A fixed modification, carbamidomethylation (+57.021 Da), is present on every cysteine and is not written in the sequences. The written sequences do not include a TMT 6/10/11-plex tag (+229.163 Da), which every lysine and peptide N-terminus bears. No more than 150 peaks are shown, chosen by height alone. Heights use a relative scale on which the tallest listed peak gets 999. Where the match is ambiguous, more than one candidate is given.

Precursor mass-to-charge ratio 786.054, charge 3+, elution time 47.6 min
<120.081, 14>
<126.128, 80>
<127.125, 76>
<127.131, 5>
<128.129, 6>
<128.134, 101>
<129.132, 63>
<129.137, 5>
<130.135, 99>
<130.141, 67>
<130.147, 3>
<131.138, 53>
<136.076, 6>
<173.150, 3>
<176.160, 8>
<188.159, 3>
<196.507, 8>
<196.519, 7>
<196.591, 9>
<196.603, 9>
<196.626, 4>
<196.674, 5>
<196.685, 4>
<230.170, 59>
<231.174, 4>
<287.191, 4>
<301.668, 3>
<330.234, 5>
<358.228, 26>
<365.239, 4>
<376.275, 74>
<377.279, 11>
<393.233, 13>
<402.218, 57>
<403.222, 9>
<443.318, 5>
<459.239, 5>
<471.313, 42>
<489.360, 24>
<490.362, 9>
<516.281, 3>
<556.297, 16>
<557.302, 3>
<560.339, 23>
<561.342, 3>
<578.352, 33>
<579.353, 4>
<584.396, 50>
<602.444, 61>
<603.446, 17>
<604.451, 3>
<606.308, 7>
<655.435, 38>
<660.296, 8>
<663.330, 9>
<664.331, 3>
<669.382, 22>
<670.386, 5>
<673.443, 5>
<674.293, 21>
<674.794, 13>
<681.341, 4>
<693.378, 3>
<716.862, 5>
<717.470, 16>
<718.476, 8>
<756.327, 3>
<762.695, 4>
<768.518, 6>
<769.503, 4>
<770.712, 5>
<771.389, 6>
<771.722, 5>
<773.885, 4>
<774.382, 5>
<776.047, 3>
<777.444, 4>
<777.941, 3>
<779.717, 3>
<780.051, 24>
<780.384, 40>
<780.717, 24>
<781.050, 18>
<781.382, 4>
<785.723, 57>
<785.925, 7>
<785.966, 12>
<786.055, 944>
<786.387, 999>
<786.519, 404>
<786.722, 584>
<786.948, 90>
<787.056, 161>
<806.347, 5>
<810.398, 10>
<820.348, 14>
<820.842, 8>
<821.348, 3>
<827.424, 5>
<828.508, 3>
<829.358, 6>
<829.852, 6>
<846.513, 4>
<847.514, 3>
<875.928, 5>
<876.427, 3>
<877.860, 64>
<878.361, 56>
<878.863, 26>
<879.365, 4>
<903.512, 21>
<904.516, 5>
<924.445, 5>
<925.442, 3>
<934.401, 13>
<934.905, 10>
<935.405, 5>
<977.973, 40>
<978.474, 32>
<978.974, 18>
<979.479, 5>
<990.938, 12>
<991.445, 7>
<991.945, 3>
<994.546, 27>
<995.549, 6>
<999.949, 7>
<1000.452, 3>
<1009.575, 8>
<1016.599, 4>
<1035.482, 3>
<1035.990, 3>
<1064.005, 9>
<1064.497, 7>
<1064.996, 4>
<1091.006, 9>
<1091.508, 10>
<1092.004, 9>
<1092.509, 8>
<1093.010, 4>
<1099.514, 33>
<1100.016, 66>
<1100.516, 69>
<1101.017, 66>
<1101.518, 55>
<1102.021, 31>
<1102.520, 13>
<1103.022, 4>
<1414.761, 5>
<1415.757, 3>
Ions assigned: 376.275 y1 +K, 489.360 y2 +I, 602.444 y3 +L, 717.470 y4 +D, 846.513 y5 +E, 1009.575 y6 +Y, 681.341 y10 2+, 716.862 y11 2+ +A, 773.885 y12 2+ +N, 875.928 y14 2+ +GF, 977.973 y16 2+ +GF, 1035.482 y17 2+ +D, 287.191 b1 +G, 402.218 b2 +D, 459.239 b3 +G, 606.308 b4 +F, 663.330 b5 +G, 810.398 b6 +F, 924.445 b7 +N, 828.508 y5-H2O, 780.051 p-H2O 3+, 780.384 p-NH3 3+, 786.055 p 3+, 120.081 imm F, 136.076 imm Y, 230.170 tag ion, 126.128 reporter ion, 127.125 reporter ion, 127.131 reporter ion, 128.129 reporter ion, 128.134 reporter ion, 129.132 reporter ion, 129.137 reporter ion, 130.135 reporter ion, 130.141 reporter ion, 130.147 reporter ion, 131.138 reporter ion, 231.174 tag ion 13C, 377.279 y1 13C, 403.222 b2 13C, 490.362 y2 13C, 603.446 y3 13C, 604.451 y3 13C2, 664.331 b5 13C, 718.476 y4 13C, 774.382 y12 2+ 13C, 780.717 p-NH3 3+ 13C, 781.050 p-NH3 3+ 13C2, 781.382 p-NH3 3+ 13C3, 786.387 p 3+ 13C, 786.722 p 3+ 13C2, 787.056 p 3+ 13C3, 847.514 y5 13C, 876.427 y14 2+ 13C, 925.442 b7 13C, 978.474 y16 2+ 13C, 978.974 y16 2+ 13C2, 979.479 y16 2+ 13C3, 1035.990 y17 2+ 13C
Top hit: GDGFGFNAGSGEYEDLIK, carrying a sodium ion in place of a proton (+21.982 Da) at an undetermined site (prob. 0.90)
From protein: Chaperonin GroEL (groL, A0A6P1ZMB9)
Protein's organism: Oceanidesulfovibrio marinus
Neutral mass: 2355.140 Da

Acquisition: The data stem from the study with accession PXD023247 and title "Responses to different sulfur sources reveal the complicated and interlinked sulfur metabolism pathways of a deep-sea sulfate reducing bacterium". Species sampled: Oceanidesulfovibrio marinus. Recorded for this sample: run type: fraction series; strain: CS1; material: cells. Enzyme used for proteolysis: trypsin. Fragmentation: HCD; instrument: Q Exactive Plus.